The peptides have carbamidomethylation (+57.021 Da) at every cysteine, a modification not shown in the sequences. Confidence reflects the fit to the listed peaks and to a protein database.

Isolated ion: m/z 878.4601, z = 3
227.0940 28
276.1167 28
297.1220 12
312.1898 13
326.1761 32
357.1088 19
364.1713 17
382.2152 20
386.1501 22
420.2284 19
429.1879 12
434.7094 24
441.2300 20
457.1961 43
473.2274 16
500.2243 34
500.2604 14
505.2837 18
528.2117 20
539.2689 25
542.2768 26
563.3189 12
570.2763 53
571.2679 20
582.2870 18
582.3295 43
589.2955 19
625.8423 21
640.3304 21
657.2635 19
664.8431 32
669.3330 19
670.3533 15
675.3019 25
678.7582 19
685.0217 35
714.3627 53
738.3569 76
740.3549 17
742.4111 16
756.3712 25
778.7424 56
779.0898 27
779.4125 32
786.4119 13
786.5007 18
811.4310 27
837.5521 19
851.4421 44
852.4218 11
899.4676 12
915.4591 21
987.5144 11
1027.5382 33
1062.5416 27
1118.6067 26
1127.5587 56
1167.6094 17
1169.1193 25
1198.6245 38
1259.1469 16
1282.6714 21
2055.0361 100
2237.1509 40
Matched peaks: 563.3189 [b6-H2O+], 640.3304 [y12-H2O++], 714.3627 [y6+], 778.7424 [y22+++], 1062.5416 [y20++], 1127.5587 [y10+], 1167.6094 [y22++], 1259.1469 [y24-NH3++], 2237.1509 [y21+]
What it could be:
* VAEPLAPCQALVSVADVQATLHGMR: 60%
* other: 40%
Neutral mass: 2632.358 Da

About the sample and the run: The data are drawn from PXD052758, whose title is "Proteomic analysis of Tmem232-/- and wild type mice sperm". This sample is of Mus musculus origin. Experimental condition: material: sperm from caudal epididymis; time: 8 weeks old; multiplexed genotypes: Tmem232 knockout and wild type. The protease here was trypsin. Which instrument? timsTOF Pro. The software merged each recognised isotope cluster into one peak at charge 1.